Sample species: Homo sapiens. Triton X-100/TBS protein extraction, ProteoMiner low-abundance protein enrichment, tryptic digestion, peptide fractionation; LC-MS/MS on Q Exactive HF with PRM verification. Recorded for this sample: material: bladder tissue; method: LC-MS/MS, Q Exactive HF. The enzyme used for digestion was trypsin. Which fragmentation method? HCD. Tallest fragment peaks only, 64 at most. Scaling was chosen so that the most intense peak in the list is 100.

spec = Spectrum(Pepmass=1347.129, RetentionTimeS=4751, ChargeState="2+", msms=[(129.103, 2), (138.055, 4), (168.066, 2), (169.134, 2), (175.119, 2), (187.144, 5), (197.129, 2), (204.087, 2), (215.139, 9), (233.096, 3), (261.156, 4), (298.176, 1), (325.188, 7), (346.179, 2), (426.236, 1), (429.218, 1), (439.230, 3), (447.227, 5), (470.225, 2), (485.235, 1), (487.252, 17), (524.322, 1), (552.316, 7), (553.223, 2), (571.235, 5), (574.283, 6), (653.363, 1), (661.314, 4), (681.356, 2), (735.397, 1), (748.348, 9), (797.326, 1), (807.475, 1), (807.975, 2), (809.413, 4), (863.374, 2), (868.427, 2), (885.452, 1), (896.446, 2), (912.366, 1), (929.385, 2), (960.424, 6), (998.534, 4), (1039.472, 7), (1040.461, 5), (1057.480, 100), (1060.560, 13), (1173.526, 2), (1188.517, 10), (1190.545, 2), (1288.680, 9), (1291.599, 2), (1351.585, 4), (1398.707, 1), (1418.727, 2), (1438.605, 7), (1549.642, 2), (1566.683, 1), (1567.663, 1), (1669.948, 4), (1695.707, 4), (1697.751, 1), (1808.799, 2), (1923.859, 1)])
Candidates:
1. TLMTPVQNLEQSYMPPDSSSPENK - firm
Theoretical neutral mass: 2692.2360 Da
Cleavages seen: 17 of 23
Protein match: Interleukin-1 receptor-associated kinase 4 (IRAK4, Q9NWZ3)
Position in protein: 133-156
Interpreted peaks:
  261.156 y2
  487.252 y4
  574.283 y5
  661.314 y6
  748.348 y7
  863.374 y8
  960.424 y9
  1057.480 y10
  1188.517 y11
  1351.585 y12
  1438.605 y13
  1566.683 y14
  1695.707 y15
  1808.799 y16
  215.139 b2
  346.179 b3
  447.227 b4
  885.452 b8
  998.534 b9
  129.103 y1-H2O
  470.225 y4-NH3
  1039.472 y10-H2O
  1040.461 y10-NH3
  1549.642 y14-NH3
  197.129 b2-H2O
  429.218 b4-H2O
  868.427 b8-NH3
  187.144 a2
  233.096 int(MT)
  298.176 int(TPV)
  325.188 int(PVQ)
  426.236 int(TPVQ)
  439.230 int(PVQN)
  485.235 int(QNLE)
  552.316 int(PVQNL)
  571.235 int(PPDSSS)
  681.356 int(PVQNLE)